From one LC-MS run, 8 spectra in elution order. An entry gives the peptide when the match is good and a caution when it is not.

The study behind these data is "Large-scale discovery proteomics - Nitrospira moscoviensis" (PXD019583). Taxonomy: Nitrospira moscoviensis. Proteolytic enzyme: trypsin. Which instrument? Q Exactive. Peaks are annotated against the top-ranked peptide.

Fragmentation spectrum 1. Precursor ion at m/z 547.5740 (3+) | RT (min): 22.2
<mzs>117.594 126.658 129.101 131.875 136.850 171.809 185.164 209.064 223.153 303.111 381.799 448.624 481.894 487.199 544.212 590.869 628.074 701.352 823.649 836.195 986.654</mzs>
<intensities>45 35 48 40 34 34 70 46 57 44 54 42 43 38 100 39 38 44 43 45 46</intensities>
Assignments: 303.11 -> y2 +HM(ox) | 487.20 -> y4 +PS | 544.21 -> y5 +G | 185.16 -> a2
First choice: LVGHDGM(ox)GGSGLGPSHM(ox)
Certainty: 60%
Other contenders: another sequence or form, 40%
Observed mass: 1639.700 Da

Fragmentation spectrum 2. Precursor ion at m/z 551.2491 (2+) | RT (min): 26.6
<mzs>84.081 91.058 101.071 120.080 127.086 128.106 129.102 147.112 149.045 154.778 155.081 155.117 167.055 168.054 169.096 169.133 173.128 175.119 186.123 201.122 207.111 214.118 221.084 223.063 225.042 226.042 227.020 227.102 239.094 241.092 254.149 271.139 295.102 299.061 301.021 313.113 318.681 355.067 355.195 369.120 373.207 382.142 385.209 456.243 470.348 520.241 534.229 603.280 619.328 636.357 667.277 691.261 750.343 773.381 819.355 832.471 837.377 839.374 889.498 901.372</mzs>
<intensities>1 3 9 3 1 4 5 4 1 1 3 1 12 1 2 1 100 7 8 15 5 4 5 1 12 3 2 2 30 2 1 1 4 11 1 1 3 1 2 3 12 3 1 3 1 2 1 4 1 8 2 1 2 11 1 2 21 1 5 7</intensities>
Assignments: 147.11 -> y1 +K | 373.21 -> y3 +PE | 520.24 -> y4 +M(ox) | 667.28 -> y5 +M(ox) | 901.37 -> y7 +SF | 201.12 -> b2 +TV | 129.10 -> y1-H2O | 355.20 -> y3-H2O | 456.24 -> y4-CH4SO | 603.28 -> y5-CH4SO | 750.34 -> y6-CH4SO | 837.38 -> y7-CH4SO | 173.13 -> a2 | 382.14 -> internal-SFM(ox) | 84.08 -> imm. K-NH3 | 120.08 -> imm. F
First choice: TVSFM(ox)M(ox)PEK
Certainty: 99%
Other contenders: none
Mods: oxidation on M5 and oxidation on M6
Bond coverage: 5 of 8
Observed mass: 1100.484 Da

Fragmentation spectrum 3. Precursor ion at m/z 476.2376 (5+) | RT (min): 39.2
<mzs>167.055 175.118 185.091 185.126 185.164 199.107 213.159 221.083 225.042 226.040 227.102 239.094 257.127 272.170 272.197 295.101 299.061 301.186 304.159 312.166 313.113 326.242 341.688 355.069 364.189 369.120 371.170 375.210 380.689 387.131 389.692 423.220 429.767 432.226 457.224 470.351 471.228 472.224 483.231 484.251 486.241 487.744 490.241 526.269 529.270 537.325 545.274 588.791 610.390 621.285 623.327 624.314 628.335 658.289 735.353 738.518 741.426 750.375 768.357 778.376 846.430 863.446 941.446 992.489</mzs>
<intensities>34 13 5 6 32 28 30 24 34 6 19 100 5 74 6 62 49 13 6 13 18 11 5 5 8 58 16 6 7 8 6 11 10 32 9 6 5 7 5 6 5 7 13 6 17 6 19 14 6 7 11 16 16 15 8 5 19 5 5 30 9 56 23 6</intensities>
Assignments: 537.33 -> y4 | 863.45 -> y7 +PND | 432.23 -> y7^2 | 992.49 -> y8 +E | 545.27 -> y9^2 +P | 588.79 -> y10^2 +S | 624.31 -> b7 | 778.38 -> b9 +PG | 389.69 -> b9^2 | 941.45 -> b10 +Y | 471.23 -> b10^2 | 423.22 -> y7-H2O^2 | 487.74 -> y8-H2O^2 | 380.69 -> b9-H2O^2 | 483.23 -> internal-PNDR
First choice: TLHGTGGPGYFLSPEPNDRPHK
Certainty: 90%
Other contenders: none
Mods: none
Bond coverage: 8 of 21
Observed mass: 2376.152 Da

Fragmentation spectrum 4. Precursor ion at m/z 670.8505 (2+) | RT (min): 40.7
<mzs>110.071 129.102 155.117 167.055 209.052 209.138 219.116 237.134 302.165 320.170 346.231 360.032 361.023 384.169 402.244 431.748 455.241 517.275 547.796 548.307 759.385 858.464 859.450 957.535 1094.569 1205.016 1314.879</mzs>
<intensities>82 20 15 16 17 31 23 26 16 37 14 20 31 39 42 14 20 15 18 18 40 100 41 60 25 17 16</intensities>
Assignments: 402.24 -> y4 | 517.28 -> y5 +D | 759.39 -> y7 +EL | 858.46 -> y8 +V | 957.54 -> y9 +V | 547.80 -> y10^2 +H | 384.17 -> b3 +M(ox)VH | 320.17 -> b3-CH4SO | 219.12 -> a2 | 209.14 -> internal-VH-CO | 237.13 -> internal-VH | 110.07 -> imm. H
First choice: M(ox)VHVVELDVAGR
Certainty: 99%
Other contenders: none
Mods: oxidation on M1
Bond coverage: 6 of 11
Observed mass: 1339.686 Da

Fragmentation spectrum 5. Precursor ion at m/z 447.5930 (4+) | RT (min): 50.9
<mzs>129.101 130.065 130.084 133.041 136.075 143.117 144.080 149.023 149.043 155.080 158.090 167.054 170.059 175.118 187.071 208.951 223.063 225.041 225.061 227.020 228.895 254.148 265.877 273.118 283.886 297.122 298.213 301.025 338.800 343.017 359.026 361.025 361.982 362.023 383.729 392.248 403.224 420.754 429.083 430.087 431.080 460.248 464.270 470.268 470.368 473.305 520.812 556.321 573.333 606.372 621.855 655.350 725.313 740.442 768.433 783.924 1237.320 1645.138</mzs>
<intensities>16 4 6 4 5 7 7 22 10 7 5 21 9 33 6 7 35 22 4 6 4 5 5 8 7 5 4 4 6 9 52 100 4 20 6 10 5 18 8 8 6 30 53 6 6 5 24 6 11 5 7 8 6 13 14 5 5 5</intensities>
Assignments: nothing assigned
First choice: unknown
Observed mass: 1786.343 Da

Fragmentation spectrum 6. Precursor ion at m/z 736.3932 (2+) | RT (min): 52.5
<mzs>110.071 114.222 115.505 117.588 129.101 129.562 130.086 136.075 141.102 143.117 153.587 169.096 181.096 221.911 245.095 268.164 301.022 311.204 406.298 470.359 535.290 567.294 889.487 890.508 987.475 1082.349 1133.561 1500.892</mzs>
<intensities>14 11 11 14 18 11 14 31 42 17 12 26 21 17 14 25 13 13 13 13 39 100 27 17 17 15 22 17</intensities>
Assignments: nothing assigned
First choice: no peptide assigned
Observed mass: 1470.772 Da

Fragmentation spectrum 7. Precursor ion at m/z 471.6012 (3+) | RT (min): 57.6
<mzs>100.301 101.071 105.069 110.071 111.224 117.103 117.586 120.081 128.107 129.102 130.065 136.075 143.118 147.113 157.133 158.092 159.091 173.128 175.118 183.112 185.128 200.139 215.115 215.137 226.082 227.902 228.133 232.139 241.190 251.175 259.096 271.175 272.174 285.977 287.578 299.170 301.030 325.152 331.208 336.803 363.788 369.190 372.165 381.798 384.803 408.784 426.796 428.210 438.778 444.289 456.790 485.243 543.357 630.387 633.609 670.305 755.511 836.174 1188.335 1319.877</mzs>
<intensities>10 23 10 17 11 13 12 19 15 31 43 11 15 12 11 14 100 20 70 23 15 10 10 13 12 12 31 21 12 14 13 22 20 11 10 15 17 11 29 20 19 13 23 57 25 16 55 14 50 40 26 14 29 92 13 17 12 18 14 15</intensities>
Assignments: 175.12 -> y1 +R | 232.14 -> y2 +G | 331.21 -> y3 +V | 444.29 -> y4 +L | 543.36 -> y5 +V | 630.39 -> y6 +S | 228.13 -> b2 +VQ | 299.17 -> b3 +A | 428.21 -> b4 +E | 670.31 -> b6 +NQ | 158.09 -> y1-NH3 | 215.12 -> y2-NH3 | 200.14 -> a2 | 271.18 -> a3 | 101.07 -> imm. Q
First choice: VQAENQLSVLVGR
Certainty: 90%
Other contenders: none
Mods: none
Bond coverage: 10 of 12
Observed mass: 1411.782 Da

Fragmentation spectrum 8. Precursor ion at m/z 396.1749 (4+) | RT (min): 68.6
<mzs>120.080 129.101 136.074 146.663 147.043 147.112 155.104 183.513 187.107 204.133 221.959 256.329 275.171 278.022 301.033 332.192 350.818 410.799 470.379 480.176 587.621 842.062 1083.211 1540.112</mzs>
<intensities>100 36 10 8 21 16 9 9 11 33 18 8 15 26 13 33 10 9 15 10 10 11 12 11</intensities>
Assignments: nothing assigned
First choice: unknown
Observed mass: 1580.670 Da